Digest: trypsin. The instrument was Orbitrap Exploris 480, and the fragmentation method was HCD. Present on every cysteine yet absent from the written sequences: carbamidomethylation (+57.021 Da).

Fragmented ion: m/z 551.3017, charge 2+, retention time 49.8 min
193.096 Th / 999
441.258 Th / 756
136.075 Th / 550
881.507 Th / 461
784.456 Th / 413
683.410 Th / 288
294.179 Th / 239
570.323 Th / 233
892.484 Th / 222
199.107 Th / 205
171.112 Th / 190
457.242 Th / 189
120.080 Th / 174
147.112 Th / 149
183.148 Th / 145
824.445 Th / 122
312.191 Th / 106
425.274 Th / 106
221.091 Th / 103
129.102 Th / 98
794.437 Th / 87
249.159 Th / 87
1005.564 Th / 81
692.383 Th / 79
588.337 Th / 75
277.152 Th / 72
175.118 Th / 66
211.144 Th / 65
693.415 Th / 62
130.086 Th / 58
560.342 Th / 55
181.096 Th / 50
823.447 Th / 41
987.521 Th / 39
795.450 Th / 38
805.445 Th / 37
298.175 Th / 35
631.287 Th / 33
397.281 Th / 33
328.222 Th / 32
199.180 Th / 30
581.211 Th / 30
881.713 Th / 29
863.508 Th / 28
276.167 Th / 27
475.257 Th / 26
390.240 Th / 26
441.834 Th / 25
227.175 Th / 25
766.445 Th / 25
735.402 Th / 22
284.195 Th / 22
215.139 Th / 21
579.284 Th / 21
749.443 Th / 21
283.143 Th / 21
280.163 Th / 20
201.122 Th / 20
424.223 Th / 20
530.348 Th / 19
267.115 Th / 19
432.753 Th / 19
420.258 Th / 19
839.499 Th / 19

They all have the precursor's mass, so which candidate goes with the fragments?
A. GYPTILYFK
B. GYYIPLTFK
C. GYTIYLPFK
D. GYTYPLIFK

Result: A, GYPTILYFK. Matched b and y ions: 9 for A, 5 for B, 5 for C and 5 for D.

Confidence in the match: very strong
Interpreted peaks: a2 at 193.096, y7^2 at 441.258, immonium Y at 136.075, y7 at 881.507, y6 at 784.456, y5 at 683.410, y2 at 294.179, y4 at 570.323, internal PT at 199.107, internal PT-CO at 171.112, y3 at 457.242, immonium F at 120.080, y1 at 147.112, internal PTI at 312.191, internal PTIL at 425.274, b2 at 221.091, y1-H2O at 129.102, internal PTILY at 588.337, y2-NH3 at 277.152, y1-NH3 at 130.086, internal PT-H2O at 181.096, internal TIL at 328.222, internal IL-CO at 199.180, y2-H2O at 276.167, internal IL at 227.175, y6-H2O at 766.445, internal PTILYF at 735.402, internal TI at 215.139, internal LYF at 424.223